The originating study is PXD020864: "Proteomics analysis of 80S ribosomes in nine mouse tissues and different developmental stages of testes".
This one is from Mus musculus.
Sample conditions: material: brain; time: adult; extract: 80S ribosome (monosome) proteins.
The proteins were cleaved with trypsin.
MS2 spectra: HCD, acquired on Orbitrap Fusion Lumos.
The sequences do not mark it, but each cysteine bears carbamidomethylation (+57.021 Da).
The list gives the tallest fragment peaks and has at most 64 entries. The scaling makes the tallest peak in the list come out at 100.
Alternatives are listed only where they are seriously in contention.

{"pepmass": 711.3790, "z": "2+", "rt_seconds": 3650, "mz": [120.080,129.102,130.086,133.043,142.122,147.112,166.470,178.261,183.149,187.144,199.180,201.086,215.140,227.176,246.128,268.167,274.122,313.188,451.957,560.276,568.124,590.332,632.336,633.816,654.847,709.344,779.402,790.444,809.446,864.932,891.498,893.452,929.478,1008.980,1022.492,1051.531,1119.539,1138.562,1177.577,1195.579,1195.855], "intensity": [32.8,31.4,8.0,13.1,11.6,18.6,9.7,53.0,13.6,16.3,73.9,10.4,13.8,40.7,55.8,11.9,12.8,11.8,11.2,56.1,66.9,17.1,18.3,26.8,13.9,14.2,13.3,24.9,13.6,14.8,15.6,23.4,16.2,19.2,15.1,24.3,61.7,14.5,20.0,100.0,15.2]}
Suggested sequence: ILGSCTSLMQAIK
How sure: 99%
Mods: only the fixed ones
Formula: C60H108N16O19S2
Fragment assignments:
129.102 → y1-H2O
130.086 → y1-NH3
133.043 → imm. C(cam)
147.112 → y1
199.180 → a2
227.176 → b2
313.188 → int(QAI)
590.332 → y5
654.847 → y12^2
790.444 → y7
891.498 → y8
1051.531 → y9
1138.562 → y10
1177.577 → y11-H2O
1195.579 → y11
Probable co-eluting peptide: GVFPENFTERVQ [z=2] - y5 632.336, y6 779.402, y7 893.452, y8 1022.492, y9 1119.539